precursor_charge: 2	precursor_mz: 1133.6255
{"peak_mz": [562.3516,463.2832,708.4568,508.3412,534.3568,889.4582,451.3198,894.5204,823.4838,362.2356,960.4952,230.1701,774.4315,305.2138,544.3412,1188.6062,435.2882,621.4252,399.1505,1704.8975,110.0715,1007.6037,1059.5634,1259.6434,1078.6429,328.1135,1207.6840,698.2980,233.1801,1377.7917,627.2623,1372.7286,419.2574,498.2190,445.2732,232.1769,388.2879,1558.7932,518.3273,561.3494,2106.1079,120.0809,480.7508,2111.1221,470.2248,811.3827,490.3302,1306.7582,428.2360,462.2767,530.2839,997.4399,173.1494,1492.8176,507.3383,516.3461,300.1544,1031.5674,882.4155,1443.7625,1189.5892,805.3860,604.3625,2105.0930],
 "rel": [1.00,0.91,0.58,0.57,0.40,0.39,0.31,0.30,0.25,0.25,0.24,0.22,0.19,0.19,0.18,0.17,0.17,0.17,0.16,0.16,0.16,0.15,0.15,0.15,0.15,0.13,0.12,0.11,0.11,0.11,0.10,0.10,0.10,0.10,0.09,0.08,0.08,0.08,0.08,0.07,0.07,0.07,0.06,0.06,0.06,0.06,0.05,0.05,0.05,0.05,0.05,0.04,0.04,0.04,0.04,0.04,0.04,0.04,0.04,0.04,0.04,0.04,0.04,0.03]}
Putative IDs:
1) [TMTpro]-GTVPDDAVEALADSLGK[TMTpro] (confident, 99%)
Modifications: a TMTpro tag on the N-terminus and a TMTpro tag on K17
Formula: C86[13C]14H166N20[15N]4O34
Calculated mass: 2265.2349 Da
Share of listed intensity explained: 81%
Bonds covered: 15 of 16
Species: Homo sapiens
Measured neutral mass: 2265.236 Da
Residues the ladder does not order: P4-D5
Peak labels: b3 = 562.3516; b2 = 463.2832; y4 = 708.4568; y2 = 508.3412; a3 = 534.3568; b6 = 889.4582; y1 = 451.3198; y6 = 894.5204; y5 = 823.4838; b1 = 362.2356; b7 = 960.4952; b5 = 774.4315; intact tag = 305.2138; b3-H2O = 544.3412; b9 = 1188.6062; a2 = 435.2882; y3 = 621.4252; internal PDDA = 399.1505; y14 = 1704.8975; y7 = 1007.6037; b8 = 1059.5634; b10 = 1259.6434; y8 = 1078.6429; internal PDD = 328.1135; y9 = 1207.6840; y11 = 1377.7917; internal PDDAVE = 627.2623; b11 = 1372.7286; internal PDDAV = 498.2190; b2-H2O = 445.2732; b13 = 1558.7932; y2-H2O = 490.3302; y10 = 1306.7582; y12 = 1492.8176; internal AVE = 300.1544; a8 = 1031.5674; b12 = 1443.7625

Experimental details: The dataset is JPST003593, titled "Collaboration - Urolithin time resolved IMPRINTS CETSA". The specimen is from Homo sapiens. Time-resolved IMPRINTS-CETSA was used to profile changes in protein thermal stability and abundance in HEK293 cells treated with urolithin. Cells from three biological replicates treated with DMSO or urolithin for 30 min, 2 h, 6 h and 12 h were heated and multiplexed with TMT16 labels, and each multiplex was fractionated before LC-MS. Digestion protease: trypsin. The spectra come from Q Exactive, and fragmentation was by HCD.